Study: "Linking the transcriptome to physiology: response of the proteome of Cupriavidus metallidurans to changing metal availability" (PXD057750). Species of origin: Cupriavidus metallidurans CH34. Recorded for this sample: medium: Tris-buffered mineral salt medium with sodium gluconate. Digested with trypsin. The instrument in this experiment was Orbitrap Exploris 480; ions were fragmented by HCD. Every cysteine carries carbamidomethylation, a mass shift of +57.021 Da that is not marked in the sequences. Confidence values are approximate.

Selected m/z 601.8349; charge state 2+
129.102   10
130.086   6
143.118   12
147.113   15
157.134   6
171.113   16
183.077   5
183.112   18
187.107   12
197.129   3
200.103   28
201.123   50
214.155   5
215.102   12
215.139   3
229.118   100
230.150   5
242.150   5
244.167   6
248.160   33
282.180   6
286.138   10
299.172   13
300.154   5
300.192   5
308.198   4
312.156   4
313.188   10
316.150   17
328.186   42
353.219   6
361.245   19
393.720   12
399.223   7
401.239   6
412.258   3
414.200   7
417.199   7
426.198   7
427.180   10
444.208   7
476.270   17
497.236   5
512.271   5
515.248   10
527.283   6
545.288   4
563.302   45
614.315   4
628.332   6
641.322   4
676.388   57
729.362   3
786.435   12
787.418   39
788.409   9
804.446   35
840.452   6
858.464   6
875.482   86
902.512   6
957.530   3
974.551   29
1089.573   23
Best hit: LDVAQLSDITK [secure, 99%]
Modified residues: none
Theoretical neutral mass: 1201.6554 Da
Matched intensity: 85%
Cleavages seen: 10 of 10
Species: Cupriavidus metallidurans
Fragment assignments: 129.102 (y1-H2O) | 130.086 (y1-NH3) | 143.118 (VA-CO internal) | 147.113 (y1) | 171.113 (VA internal) | 187.107 (DV-CO internal) | 197.129 (IT-H2O internal) | 200.103 (AQ internal) | 201.123 (a2) | 214.155 (QL-CO internal) | 215.102 (DV internal) | 215.139 (IT internal) | 229.118 (b2) | 230.150 (y2-H2O) | 242.150 (QL internal) | 248.160 (y2) | 286.138 (DVA internal) | 299.172 (VAQ internal) | 300.192 (a3) | 313.188 (AQL internal) | 316.150 (LSD internal) | 328.186 (b3) | 361.245 (y3) | 393.720 (y7-H2O++) | 399.223 (b4) | 412.258 (VAQL internal) | 414.200 (DVAQ internal) | 417.199 (SDIT internal) | 444.208 (QLSD internal) | 476.270 (y4) | 527.283 (b5) | 545.288 (y10++) | 563.302 (y5) | 676.388 (y6) | 786.435 (y7-H2O) | 787.418 (y7-NH3) | 804.446 (y7) | 875.482 (y8) | 957.530 (y9-NH3) | 974.551 (y9) | 1089.573 (y10)